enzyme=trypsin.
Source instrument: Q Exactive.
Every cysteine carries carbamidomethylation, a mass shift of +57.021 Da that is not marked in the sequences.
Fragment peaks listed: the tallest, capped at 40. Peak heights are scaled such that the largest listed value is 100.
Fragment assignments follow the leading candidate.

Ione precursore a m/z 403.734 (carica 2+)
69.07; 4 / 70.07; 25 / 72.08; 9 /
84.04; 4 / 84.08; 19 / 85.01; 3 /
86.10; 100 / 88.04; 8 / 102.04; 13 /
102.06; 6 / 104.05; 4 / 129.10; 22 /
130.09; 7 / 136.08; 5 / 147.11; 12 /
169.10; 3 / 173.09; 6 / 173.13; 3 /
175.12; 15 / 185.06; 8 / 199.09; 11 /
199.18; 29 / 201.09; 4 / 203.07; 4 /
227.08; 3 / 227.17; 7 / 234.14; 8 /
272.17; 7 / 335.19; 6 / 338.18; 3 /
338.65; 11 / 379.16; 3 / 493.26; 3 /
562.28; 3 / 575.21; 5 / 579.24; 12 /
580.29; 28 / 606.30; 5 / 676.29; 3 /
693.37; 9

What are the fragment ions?
- 147.11: y1 +K
- 234.14: y2 +S
- 335.19: y3 +T
- 493.26: y5 +SA
- 580.29: y6 +S
- 693.37: y7 +L
- 227.17: b2 +IL
- 129.10: y1-H2O
- 130.09: y1-NH3
- 562.28: y6-H2O
- 199.18: a2
- 173.09: internal-AT
- 84.08: imm. K-NH3
- 86.10: imm. L/I

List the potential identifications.
ILSSATSK [99%]

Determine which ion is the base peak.
Identity of m/z 86.10: imm. L/I - the immonium ion of leucine or isoleucine.

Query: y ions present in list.
y1, y2, y3, y5, y6 and y7.